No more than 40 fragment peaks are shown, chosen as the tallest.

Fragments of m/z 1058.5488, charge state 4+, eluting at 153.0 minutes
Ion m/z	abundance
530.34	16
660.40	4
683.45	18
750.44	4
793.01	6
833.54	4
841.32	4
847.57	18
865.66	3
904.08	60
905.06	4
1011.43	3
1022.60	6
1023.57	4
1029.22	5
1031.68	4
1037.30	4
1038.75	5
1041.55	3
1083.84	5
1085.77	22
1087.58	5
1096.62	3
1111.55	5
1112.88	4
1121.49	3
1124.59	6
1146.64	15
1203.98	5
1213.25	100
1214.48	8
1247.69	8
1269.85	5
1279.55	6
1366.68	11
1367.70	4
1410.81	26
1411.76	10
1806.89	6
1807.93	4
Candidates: {"(+229.16)-NIPEPPPIC(+57.02)YPWLPSAPSAMAQPVEISPPDSSLSK(+229.16)": "90%"}
Modifications: a TMT 6/10/11-plex tag on the N-terminus, carbamidomethylation on C9 and a TMT 6/10/11-plex tag on K35
Mass error: -3.0 ppm
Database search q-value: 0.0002
Source protein: Rho GTPase-activating protein 21 (ARHGAP21, Q5T5U3)
Species: Homo sapiens
Order taken from the database: N1-E4, P5-I8, P11-W12, P14-S15, S18-Q22, P23-I26, S31-K35
Matched peaks: 1213.25 (y22++); 904.08 (b13++); 1410.81 (b10); 1085.77 (y19++); 683.45 (b4); 847.57 (y6-H2O or b12++); 530.34 (y8++); 1146.64 (y9); 1411.76 (b10 isotope); 1247.69 (b9); 793.01 (y13++); 1806.89 (b13); 1087.58 (b8); 1269.85 (y23++); 750.44 (y5); 1037.30 (y18++); 1807.93 (b13 isotope); 865.66 (y6); 1121.49 (y20++); 1041.55 (y8-H2O)

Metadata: Sample source (organism): Homo sapiens. Sample details: fraction: 17. Protein cleavage by trypsin. Instrument: Orbitrap Fusion Lumos (fragmentation by CID). MS2 resolution: low (0.5 m/z tolerance).